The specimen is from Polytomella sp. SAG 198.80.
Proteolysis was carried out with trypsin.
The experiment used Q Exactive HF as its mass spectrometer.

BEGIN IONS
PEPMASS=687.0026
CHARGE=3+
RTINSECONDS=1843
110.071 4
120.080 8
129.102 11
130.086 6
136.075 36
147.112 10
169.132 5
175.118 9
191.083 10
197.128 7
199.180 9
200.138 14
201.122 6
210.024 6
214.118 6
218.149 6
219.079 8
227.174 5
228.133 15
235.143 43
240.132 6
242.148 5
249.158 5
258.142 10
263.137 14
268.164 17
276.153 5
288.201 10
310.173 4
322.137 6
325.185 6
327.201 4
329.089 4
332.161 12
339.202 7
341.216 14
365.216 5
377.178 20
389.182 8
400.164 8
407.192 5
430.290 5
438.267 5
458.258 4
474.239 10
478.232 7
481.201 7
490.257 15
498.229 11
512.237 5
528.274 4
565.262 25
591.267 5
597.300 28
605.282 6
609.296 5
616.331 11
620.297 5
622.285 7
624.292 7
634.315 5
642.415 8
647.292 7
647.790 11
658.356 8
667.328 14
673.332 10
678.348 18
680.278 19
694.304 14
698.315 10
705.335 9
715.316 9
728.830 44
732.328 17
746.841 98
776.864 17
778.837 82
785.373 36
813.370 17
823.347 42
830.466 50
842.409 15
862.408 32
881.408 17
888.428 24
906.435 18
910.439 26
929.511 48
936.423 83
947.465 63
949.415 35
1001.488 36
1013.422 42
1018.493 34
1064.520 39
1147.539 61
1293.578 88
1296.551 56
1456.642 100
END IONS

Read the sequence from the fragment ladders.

The uncharged mass of the precursor at m/z 687.0026 (3+) is 2057.986 Da.

y series, reading in from the C-terminus, initial value water plus a proton (19.018):
y1 147.112: +128.094 = K
y2 276.153: +129.041 = E
y3 407.192: +131.039 = M
y4 478.232: +71.040 = A
y5 565.262: +87.030 = S
y6 694.304: +129.042 = E
y7 823.347: +129.043 = E
y8 936.423: +113.076 = L/I
y9 1064.520: +128.097 = K
y11 1293.578: +229.058 = perhaps D + N (order unknown)
y12 1456.642: +163.064 = Y
The gap from the last y ion to the whole peptide (MH+) is 602.35, which corresponds to residues left unassigned

b series (read from the N-terminus; start 1.007, a proton):
b2 263.137: +262.130 = perhaps V + Y (order unknown)
b3 377.178: +114.041 = N
b4 490.257: +113.079 = L/I

From b 490.257, y 1456.642 and the neutral mass: 113.10 = L/I

Reading, N- to C-terminus: [262.130 Da]NLLY[229.058 Da]KLEESAMEK (unresolved stretches are given as masses). L stands for leucine or isoleucine, which have the same mass.

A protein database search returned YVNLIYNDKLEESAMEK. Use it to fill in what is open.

262.130 = YV (calculated 262.132)
229.058 = ND (calculated 229.070)
The peptide's calculated mass is 2057.998 Da.

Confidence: very strong
Labelled peaks: 129.10: y1-H2O, 130.09: y1-NH3, 136.08: Imm-Y, 147.11: y1, 235.14: a2, 258.14: y2-H2O, 263.14: b2, 276.15: y2, 327.20: internal VNL, 341.22: internal NLI, 377.18: b3, 389.18: y3-H2O, 407.19: y3, 478.23: y4, 490.26: b4, 565.26: y5, 647.29: y11++, 694.30: y6, 728.83: y12++, 776.86: y13-NH3++, 785.37: y13++, 823.35: y7, 936.42: y8, 1064.52: y9, 1293.58: y11, 1456.64: y12